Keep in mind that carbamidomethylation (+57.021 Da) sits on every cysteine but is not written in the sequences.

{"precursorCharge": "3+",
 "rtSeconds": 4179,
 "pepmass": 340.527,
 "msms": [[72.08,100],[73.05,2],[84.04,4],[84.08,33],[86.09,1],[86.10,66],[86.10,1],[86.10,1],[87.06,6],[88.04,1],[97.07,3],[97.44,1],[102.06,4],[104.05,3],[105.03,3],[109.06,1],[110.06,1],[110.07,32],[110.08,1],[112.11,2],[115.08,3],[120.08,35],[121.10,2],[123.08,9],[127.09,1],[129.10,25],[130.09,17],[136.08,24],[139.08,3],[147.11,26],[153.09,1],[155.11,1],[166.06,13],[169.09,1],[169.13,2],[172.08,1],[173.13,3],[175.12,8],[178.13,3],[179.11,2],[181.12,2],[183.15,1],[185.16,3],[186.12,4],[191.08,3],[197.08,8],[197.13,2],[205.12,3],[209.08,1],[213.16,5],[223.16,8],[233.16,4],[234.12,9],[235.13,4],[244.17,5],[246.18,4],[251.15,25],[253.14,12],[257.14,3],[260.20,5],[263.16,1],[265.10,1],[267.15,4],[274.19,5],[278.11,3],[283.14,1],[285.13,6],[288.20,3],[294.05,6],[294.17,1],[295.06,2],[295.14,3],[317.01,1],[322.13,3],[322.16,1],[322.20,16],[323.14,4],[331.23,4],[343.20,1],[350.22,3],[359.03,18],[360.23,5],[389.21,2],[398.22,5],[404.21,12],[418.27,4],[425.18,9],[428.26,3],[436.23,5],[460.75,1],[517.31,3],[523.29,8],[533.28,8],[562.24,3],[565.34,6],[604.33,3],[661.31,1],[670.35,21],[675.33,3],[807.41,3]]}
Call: VLHFYNVK
Confidence: near certain, 99%
Close rivals: -
PTMs: none
Calculated mass: 1018.5600 Da
Share of listed intensity explained: 65%
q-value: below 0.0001
Protein's organism: Mus musculus
Stretches of unproven order: none
Explained peaks: 147.11 y1+; 246.18 y2+; 360.23 y3+; 523.29 y4+; 670.35 y5+; 807.41 y6+; 404.21 y6++; 460.75 y7++; 213.16 b2+; 350.22 b3+; 129.10 y1-H2O+; 130.09 y1-NH3+; 343.20 y3-NH3+; 185.16 a2+; 223.16 internal-LH-CO; 251.15 internal-LH; 257.14 internal-HF-CO; 278.11 internal-YN; 285.13 internal-HF; 398.22 internal-LHF; 425.18 internal-FYN; 562.24 internal-HFYN; 72.08 imm. V; 84.08 imm. K-NH3; 86.10 imm. L/I; 87.06 imm. N; 110.07 imm. H; 120.08 imm. F; 136.08 imm. Y

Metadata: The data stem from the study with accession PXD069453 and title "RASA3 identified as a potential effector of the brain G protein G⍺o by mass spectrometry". The origin of the sample is Mus musculus. Sample conditions: material: whole brain lysate immunoprecipitate; treatment: anti-Gαo IP, GDP; dose: 100 µM nucleotide; extract: gel plug in-gel tryptic digest. Peptides were generated by digestion with trypsin. The instrument was Q Exactive Plus, and the fragmentation method was HCD.